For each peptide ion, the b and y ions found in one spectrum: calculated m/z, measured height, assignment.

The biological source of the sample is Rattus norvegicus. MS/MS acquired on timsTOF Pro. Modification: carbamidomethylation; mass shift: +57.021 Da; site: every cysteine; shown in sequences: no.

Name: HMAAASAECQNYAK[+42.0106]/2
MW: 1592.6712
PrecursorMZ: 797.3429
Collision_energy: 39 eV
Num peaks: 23
189.123 37 y1
260.160 100 y2
269.107 19 b2
340.144 29 b3
411.181 47 b4
423.224 95 y3
482.218 69 b5
537.267 22 y4
569.250 37 b6
640.287 71 b7
665.325 49 y5
769.330 85 b8
825.356 4 y6
929.360 81 b9
954.399 32 y7
1025.436 26 y8
1057.419 21 b10
1112.468 41 y9
1171.462 22 b11
1254.542 20 y11
1325.579 12 y12
1334.525 26 b12
1405.562 31 b13

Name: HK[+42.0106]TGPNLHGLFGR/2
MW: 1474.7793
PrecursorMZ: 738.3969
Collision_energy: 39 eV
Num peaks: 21
232.140 7 y2
308.172 100 b2
379.209 17 y3
409.219 39 b3
466.241 13 b4
492.293 17 y4
549.314 39 y5
677.337 8 b6
686.373 12 y6
790.421 43 b7
799.457 25 y7
913.500 10 y8
927.480 23 b8
984.501 10 b9
1010.553 20 y9
1067.574 43 y10
1097.585 7 b10
1168.622 74 y11
1244.653 15 b11
1301.675 14 b12
1338.728 17 y12

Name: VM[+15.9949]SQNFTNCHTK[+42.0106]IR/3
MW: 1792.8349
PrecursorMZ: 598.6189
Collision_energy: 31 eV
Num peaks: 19
247.111 47 b2
288.203 51 y2
334.143 65 b3
428.727 48 y6++
458.309 40 y3
485.748 77 y7++
536.272 49 y8++
559.356 43 y4
609.806 66 y9++
666.828 41 y10++
696.415 60 y5
730.857 90 y11++
774.373 100 y12++
847.891 47 y13++
856.446 40 y6
970.489 8 y7
1071.536 29 y8
1218.605 7 y9
1332.648 8 y10